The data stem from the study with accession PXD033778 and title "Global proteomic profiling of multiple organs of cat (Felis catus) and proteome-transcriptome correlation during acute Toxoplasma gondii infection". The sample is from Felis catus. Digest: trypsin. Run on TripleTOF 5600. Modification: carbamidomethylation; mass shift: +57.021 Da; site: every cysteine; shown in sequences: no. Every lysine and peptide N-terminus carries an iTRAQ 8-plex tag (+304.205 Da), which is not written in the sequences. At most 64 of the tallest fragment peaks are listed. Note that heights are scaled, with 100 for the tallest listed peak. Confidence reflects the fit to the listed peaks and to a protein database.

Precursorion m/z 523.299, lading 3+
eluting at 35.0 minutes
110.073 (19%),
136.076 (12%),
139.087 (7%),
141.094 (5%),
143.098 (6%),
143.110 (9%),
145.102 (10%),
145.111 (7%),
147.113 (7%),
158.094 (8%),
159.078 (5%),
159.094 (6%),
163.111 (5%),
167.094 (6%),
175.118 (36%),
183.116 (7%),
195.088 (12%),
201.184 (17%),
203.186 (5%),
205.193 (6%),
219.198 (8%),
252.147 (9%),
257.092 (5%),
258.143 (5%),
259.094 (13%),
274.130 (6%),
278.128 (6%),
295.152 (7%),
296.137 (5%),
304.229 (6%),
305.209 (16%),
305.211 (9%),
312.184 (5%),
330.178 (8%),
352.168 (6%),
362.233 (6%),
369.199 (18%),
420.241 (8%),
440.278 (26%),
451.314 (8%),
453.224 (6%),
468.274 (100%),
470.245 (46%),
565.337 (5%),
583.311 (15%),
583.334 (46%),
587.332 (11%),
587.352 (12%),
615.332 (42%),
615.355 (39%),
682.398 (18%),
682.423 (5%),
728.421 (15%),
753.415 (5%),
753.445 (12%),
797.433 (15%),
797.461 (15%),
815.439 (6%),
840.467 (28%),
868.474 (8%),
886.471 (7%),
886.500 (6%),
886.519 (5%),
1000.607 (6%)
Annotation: y1 at 175.12; y3 at 369.20; y4 at 470.25; y5 at 583.33; y6 at 682.40; y7 at 753.45; y8 at 840.47; b1 at 468.27; b3 at 728.42; b5 at 886.50; y1-NH3 at 158.09; y2-NH3 at 295.15; y3-NH3 at 352.17; y4-NH3 at 453.22; b4-H2O at 797.46; b5-H2O at 868.47; a1 at 440.28; a2 at 587.35; int GH-CO at 167.09; int GH at 195.09; int SAV at 258.14; int TGH at 296.14; imm H at 110.07; imm Y at 136.08; cleaved tag at 305.21
Possible peptides:
* YFLSAVLTGHR	near certain
Modified residues: only the fixed ones; Calculated mass: 1566.8825 Da; Cleavages seen: 8 of 10; Protein match: Elastin microfibril interfacer 1 (EMILIN1, A0ABI7XES5); Position in protein: 921-931; Observed mass: 1566.875 Da